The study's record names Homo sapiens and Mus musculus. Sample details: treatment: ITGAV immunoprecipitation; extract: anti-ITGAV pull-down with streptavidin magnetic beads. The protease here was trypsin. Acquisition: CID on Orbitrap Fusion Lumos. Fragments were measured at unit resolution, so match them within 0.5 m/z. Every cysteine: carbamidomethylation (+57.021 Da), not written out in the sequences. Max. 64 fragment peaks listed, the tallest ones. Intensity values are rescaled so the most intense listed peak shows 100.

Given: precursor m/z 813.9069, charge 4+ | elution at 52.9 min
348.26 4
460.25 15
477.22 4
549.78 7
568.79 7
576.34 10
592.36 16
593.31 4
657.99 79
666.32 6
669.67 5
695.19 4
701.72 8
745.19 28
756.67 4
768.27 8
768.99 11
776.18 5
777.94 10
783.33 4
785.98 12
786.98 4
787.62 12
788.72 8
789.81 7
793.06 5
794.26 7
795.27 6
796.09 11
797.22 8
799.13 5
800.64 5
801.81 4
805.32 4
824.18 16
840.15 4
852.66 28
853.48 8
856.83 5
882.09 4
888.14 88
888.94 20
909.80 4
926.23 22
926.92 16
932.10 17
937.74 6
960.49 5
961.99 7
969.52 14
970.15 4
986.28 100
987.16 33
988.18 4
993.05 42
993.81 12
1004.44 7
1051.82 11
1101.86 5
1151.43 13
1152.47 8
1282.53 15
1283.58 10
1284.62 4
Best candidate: IYAEDPSNNFMPVAGPLVHLSTPRADPSTR, probability 99%
Chemical formula: C143H222N40O45S; Precursor mass error: -1.5 ppm; Backbone bonds with an ion: 11 of 29; Protein match: Methylcrotonoyl-CoA carboxylase subunit alpha, mitochondrial (MCCC1, Q96RQ3); Organism: Homo sapiens; Neutral mass: 3251.598 Da
Identified fragments:
- 460.25: y4
- 824.18: y15 2+
- 888.14: y17 2+
- 937.74: y18 2+
- 986.28: y19 2+
- 657.99: y19 3+
- 1051.82: y20 2+
- 701.72: y20 3+
- 969.52: y27 3+
- 993.05: y28 3+
- 348.26: b3
- 477.22: b4
- 592.36: b5
- 1004.44: b9
- 1151.43: b10
- 576.34: b10 2+
- 1282.53: b11
- 932.10: b26 3+
- 852.66: y16 2+ or b16 2+
- 593.31: b5 M+1
- 1152.47: b10 M+1
- 1283.58: b11 M+1